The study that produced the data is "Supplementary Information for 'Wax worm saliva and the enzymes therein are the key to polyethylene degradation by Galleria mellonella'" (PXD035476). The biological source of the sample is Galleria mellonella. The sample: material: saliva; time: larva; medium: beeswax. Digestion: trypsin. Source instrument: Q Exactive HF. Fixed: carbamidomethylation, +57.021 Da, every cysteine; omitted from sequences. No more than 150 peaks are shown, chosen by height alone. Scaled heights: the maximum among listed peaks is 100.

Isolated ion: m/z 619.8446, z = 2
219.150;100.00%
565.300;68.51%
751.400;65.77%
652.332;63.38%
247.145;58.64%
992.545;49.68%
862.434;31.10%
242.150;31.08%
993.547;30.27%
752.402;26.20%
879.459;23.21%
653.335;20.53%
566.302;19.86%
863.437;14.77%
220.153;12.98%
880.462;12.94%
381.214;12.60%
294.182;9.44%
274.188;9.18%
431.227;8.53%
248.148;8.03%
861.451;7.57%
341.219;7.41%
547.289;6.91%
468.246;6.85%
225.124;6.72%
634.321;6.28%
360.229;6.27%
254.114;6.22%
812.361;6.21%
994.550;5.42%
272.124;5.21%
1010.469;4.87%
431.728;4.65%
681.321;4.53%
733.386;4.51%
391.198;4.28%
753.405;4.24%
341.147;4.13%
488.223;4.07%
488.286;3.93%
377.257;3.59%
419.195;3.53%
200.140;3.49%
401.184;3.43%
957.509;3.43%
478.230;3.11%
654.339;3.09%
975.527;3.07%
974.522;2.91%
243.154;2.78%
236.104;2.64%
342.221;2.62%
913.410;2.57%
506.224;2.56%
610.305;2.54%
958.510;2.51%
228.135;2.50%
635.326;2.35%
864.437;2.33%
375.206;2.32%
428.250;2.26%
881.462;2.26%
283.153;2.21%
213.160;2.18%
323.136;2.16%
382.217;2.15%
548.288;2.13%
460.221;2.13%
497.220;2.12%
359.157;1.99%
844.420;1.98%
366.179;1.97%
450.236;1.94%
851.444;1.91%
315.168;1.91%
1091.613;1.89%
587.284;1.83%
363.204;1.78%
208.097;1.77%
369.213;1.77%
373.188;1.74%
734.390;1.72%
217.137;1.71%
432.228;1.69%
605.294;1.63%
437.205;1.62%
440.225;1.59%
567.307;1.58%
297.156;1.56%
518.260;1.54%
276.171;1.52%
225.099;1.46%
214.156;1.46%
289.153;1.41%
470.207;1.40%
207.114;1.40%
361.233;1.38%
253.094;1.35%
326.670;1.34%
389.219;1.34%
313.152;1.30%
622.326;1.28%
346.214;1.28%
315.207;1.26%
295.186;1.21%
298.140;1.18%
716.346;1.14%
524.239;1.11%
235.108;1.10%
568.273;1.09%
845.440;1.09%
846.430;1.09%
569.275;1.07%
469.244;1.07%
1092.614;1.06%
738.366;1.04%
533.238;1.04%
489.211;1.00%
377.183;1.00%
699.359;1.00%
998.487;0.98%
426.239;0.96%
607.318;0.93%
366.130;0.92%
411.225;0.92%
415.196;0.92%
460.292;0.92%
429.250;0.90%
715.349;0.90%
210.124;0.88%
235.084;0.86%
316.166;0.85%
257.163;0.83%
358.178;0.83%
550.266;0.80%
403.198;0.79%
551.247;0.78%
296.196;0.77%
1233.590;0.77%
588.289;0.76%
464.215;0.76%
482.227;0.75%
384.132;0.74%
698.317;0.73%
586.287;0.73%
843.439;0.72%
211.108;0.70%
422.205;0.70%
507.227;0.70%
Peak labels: y2 +FK (294.182) | y3 +S (381.214) | y4 +S (468.246) | y5 +P (565.300) | y5^2 (283.153) | y6 +S (652.332) | y6^2 (326.670) | y7 +V (751.400) | y8 +Q (879.459) | y9 +L (992.545) | y10 +V (1091.613) | b2 +FV (247.145) | b3 +L (360.229) | b4 +Q (488.286) | y2-H2O (276.171) | y3-H2O (363.204) | y4-H2O (450.236) | y5-H2O (547.289) | y6-H2O (634.321) | y7-H2O (733.386) | y8-H2O (861.451) | y8-NH3 (862.434) | y8-H2O^2 (431.227) | a2 (219.150) | a4 (460.292) | int. QV-CO (200.140) | int. SF-CO (207.114) | int. VL (213.160) | int. LQ-CO (214.156) | int. QV (228.135) | int. SF (235.108) | int. LQ (242.150) | int. SPS-H2O (254.114) | int. SPS (272.124) | int. QVS-H2O (297.156) | int. QVS (315.168) | int. VLQ (341.219) | int. SPSS (359.157) | int. PSSF (419.195) | int. LQVS (428.250) | a2 iso1 (220.153) | int. LQ iso1 (243.154) | b2 iso1 (248.148) | y2 iso1 (295.186) | int. VLQ iso1 (342.221) | b3 iso1 (361.233) | y3 iso1 (382.217) | int. LQVS iso1 (429.250) | y8-H2O^2 iso1 (431.728) | y8-H2O^2 iso2 (432.228) | y5-H2O iso1 (548.288) | y5 iso1 (566.302) | y5 iso2 (567.307) | y6-H2O iso1 (635.326) | y6 iso1 (653.335) | y6 iso2 (654.339) | y7-H2O iso1 (734.390) | y7 iso1 (752.402) | y7 iso2 (753.405) | y8-NH3 iso1 (863.437) | y8-NH3 iso2 (864.437) | y8 iso1 (880.462) | y8 iso2 (881.462) | y9 iso1 (993.547) | y9 iso2 (994.550) | y10 iso1 (1092.614)
Peptide: FVLQVSPSSFK
Estimated confidence: 99%
Modifications: none
Formula: C59H91N13O16
Share of listed intensity explained: 84%
Bond coverage: 9 of 10
Neutral mass: 1237.675 Da
Order not fixed by the main ion series: F10-K11